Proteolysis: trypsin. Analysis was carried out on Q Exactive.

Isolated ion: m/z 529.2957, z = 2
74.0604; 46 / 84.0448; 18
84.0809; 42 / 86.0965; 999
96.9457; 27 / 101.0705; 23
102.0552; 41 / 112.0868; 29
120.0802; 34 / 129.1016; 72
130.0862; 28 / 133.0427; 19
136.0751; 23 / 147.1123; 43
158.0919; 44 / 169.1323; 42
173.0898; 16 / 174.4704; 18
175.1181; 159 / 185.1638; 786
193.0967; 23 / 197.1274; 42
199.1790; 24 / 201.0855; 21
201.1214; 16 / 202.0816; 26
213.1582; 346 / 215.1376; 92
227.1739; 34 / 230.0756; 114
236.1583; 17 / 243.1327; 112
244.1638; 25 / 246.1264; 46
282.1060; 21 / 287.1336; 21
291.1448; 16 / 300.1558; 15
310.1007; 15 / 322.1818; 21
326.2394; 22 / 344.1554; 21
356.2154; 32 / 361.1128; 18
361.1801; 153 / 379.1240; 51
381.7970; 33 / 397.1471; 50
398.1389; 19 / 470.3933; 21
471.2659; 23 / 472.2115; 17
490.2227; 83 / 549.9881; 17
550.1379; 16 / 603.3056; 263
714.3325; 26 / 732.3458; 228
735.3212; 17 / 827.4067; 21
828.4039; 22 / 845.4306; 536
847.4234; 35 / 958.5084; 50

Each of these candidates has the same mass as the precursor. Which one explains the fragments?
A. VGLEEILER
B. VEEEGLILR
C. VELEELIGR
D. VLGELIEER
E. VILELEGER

It's E: VILELEGER. Matching b and y ions: 2 for A, 2 for B, 2 for C, 4 for D and 9 for E.

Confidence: 99%
Annotated peaks: 175.1181 -> y1, 361.1801 -> y3, 490.2227 -> y4, 603.3056 -> y5, 732.3458 -> y6, 845.4306 -> y7, 958.5084 -> y8, 213.1582 -> b2, 326.2394 -> b3, 158.0919 -> y1-NH3, 287.1336 -> y2-NH3, 344.1554 -> y3-NH3, 472.2115 -> y4-H2O, 714.3325 -> y6-H2O, 828.4039 -> y7-NH3, 185.1638 -> a2, 199.1790 -> internal-IL-CO, 215.1376 -> internal-LE-CO, 227.1739 -> internal-IL, 243.1327 -> internal-LE, 300.1558 -> internal-LEG, 356.2154 -> internal-ILE, 84.0448 -> imm(E-H2O), 86.0965 -> imm(L/I), 102.0552 -> imm(E), 112.0868 -> imm(R-NH3)